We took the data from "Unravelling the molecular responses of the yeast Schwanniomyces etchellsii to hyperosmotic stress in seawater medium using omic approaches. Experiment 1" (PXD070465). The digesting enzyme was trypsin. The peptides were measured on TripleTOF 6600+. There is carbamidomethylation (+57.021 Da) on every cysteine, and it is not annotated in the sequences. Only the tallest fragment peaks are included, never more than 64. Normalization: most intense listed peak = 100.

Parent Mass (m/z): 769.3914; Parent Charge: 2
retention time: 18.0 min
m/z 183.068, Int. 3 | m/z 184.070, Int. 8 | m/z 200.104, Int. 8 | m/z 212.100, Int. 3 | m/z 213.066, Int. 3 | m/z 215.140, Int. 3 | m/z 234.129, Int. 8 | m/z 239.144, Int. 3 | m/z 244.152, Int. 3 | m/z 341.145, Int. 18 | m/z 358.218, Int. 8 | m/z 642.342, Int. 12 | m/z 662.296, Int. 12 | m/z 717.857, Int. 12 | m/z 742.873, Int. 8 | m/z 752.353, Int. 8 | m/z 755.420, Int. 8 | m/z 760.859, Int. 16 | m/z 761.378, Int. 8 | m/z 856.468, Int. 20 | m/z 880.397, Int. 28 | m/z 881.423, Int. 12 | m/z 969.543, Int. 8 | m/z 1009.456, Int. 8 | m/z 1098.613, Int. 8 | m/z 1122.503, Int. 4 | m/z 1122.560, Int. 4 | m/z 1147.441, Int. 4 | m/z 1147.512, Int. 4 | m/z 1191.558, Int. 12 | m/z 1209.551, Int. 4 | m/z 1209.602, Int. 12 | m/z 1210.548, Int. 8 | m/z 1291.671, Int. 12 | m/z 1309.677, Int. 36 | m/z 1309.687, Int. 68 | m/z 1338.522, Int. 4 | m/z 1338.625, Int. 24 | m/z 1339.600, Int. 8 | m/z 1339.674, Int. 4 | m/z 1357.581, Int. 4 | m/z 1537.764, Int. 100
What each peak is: int PNE at 341.15, y6 at 642.34, y7 at 755.42, y8 at 856.47, y9 at 969.54, y10 at 1098.61, y12-H2O at 1291.67, y12 at 1309.69
Rank 1: NNPNELTIHFGGPK - 90%
Elemental formula: C68H104N20O21
Measured neutral mass: 1536.768 Da